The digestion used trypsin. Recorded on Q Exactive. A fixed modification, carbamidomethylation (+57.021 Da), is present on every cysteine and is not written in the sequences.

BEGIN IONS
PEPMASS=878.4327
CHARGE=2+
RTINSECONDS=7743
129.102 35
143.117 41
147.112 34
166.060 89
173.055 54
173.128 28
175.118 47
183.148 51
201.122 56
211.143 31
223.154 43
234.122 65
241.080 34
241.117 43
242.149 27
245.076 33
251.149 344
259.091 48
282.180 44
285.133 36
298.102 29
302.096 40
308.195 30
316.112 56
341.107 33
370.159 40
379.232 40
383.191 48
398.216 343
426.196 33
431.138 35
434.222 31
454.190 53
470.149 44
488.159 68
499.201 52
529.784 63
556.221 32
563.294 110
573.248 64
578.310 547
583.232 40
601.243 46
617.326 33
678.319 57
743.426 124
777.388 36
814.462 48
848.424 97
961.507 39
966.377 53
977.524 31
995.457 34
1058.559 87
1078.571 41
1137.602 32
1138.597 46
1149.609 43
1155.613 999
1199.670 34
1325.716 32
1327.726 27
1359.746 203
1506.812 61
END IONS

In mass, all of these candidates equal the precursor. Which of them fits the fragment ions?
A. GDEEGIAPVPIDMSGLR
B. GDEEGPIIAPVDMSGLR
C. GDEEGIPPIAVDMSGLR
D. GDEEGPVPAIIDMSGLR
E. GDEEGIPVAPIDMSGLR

Option C: GDEEGIPPIAVDMSGLR.

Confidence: 0.99
Peak annotations: {"b2": 173.055, "y1": 175.118, "IP-CO internal": 183.148, "IP internal": 211.143, "EE-H2O internal": 241.080, "DE internal": 245.076, "EE internal": 259.091, "PIA internal": 282.180, "EEG-H2O internal": 298.102, "b3": 302.096, "IPP internal": 308.195, "EEG internal": 316.112, "PPIA internal": 379.232, "b4": 431.138, "b5-H2O": 470.149, "b5": 488.159, "y10++": 529.784, "y5": 563.294, "a6": 573.248, "y11++": 578.310, "b6-H2O": 583.232, "b6": 601.243, "y6": 678.319, "y7": 777.388, "y8": 848.424, "y9": 961.507, "y10": 1058.559, "y11-H2O": 1137.602, "y11": 1155.613, "y13": 1325.716}
Probably co-isolated: IHFPLATYAPVISAEK [z=2] - y1 147.112, b2 251.149, b3 398.216, y4 434.222, y7 743.426, y8 814.462, y9 977.524, y10 1078.571, y11 1149.609, y13 1359.746, y14 1506.812